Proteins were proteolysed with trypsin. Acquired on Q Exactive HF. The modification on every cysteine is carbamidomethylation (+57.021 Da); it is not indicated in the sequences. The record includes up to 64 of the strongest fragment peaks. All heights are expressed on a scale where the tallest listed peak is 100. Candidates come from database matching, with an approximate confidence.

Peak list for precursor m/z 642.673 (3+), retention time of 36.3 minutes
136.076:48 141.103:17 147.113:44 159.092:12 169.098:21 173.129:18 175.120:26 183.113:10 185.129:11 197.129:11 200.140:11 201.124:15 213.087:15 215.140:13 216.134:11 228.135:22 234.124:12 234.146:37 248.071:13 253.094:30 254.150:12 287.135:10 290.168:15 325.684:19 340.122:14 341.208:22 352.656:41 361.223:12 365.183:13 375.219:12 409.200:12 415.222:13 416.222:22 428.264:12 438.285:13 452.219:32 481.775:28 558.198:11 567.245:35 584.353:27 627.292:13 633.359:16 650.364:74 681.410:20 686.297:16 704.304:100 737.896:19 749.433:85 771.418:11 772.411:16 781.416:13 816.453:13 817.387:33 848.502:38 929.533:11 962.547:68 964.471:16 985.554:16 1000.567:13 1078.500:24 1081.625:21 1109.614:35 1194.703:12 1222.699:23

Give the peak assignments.
y1 (147.113) | y2 (234.146) | y3 (365.183) | y4 (452.219) | y5 (567.245) | y6 (704.304) | y6++ (352.656) | y7 (817.387) | y7++ (409.200) | y9 (1078.500) | b2 (169.098) | b4 (438.285) | b6 (650.364) | b6++ (325.684) | b7 (749.433) | b7++ (375.219) | b8 (848.502) | b9 (962.547) | b9++ (481.775) | b10 (1109.614) | b11 (1222.699) | b13++ (737.896) | b14++ (781.416) | y2-H2O (216.134) | y6-H2O (686.297) | b14-H2O++ (772.411) | a2 (141.103) | a10 (1081.625) | a11 (1194.703) | int PD (213.087) | int HD (253.094)

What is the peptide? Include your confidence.
APIRPDVVNFIHDSMSK - confident